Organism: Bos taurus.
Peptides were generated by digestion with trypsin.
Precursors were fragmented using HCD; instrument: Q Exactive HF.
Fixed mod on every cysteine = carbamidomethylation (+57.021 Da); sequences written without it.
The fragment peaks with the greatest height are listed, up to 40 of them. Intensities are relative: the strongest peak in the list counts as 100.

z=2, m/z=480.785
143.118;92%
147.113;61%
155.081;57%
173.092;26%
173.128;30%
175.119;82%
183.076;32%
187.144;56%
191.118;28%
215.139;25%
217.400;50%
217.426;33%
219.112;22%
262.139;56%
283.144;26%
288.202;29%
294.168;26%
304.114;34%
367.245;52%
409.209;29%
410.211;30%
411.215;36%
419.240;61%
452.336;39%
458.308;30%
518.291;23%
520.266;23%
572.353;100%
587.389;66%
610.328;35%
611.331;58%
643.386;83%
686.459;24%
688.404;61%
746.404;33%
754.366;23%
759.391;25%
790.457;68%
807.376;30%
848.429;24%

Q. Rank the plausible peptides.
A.
  GLFANAVLR: 99%

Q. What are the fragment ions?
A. 143.118 (a2+); 175.119 (y1+); 288.202 (y2+); 458.308 (y4+); 572.353 (y5+); 643.386 (y6+); 790.457 (y7+)

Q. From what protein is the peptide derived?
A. Somatotropin (GH1, P01246), residues 35 to 43; it is shared, with other genes numbering 5.

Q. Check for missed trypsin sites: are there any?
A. None.

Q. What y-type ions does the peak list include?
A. y1, y2, y4, y5, y6 and y7.

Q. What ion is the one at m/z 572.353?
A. The annotation at m/z 572.353 is y5+, which stands for the last 5 residues (NAVLR), charge 1+.